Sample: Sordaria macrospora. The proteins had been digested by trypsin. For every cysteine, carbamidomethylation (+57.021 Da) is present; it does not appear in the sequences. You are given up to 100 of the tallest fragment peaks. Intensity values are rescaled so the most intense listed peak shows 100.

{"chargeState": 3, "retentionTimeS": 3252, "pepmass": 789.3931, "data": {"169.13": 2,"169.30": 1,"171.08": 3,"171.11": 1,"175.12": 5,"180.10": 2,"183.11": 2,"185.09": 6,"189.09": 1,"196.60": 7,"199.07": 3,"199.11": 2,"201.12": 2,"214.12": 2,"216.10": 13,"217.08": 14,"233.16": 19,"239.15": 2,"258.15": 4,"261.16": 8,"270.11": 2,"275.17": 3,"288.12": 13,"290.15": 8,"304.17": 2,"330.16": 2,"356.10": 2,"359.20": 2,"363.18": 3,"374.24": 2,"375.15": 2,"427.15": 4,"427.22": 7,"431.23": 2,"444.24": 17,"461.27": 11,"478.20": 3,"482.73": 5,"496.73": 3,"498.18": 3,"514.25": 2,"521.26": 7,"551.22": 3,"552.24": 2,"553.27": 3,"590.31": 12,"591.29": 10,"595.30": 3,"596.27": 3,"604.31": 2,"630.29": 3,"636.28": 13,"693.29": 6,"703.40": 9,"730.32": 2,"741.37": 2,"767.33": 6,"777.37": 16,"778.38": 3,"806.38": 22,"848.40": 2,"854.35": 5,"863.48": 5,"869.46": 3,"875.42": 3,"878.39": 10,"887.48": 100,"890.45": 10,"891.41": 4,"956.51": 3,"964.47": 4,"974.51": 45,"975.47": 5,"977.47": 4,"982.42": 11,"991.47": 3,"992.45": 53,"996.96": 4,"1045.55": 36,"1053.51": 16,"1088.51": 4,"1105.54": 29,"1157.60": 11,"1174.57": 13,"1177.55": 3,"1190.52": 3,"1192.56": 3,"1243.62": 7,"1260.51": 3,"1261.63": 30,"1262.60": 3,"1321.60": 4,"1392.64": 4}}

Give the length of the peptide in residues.
It contains 21 residues.

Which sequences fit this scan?
TNPQHDLWISEASPSLESVQK
ID confidence: 0.99
Alternatives: -

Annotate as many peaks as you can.
y2 at 275.17; y3 at 374.24; y4 at 461.27; y5 at 590.31; y6 at 703.40; y8 at 887.48; y8^2+ at 444.24; y9 at 974.51; y10 at 1045.55; y11 at 1174.57; y12 at 1261.63; b2 at 216.10; b6 at 693.29; b7 at 806.38; b8 at 992.45; b8^2+ at 496.73; b9 at 1105.54; b9^2+ at 553.27; b10 at 1192.56; b11 at 1321.60; b12 at 1392.64; b18^2+ at 996.96; y2-17 at 258.15; y8-18 at 869.46; y9-18 at 956.51; y12-18 at 1243.62; b2-17 at 199.07; b9-17 at 1088.51; a7 at 778.38; internal IS-18 at 183.11; internal SP at 185.09; internal SE-28 at 189.09; internal IS at 201.12; internal SE at 217.08; internal SEA-18 at 270.11; internal SEA at 288.12; internal ISE at 330.16; internal SEAS at 375.15; internal PSLE at 427.22; internal PQHD at 478.20; internal PQHDL at 591.29; internal PQHDLW at 777.37

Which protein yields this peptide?
L-arabinitol 4-dehydrogenase (SMACR_01326, A0A8S8ZWD2), residues 14 to 34.

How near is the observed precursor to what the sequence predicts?
The calculated m/z comes out at 789.3923, for an error of +1.0 ppm.

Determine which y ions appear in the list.
y2, y3, y4, y5, y6, y8, y9, y10, y11 and y12.

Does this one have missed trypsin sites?
No.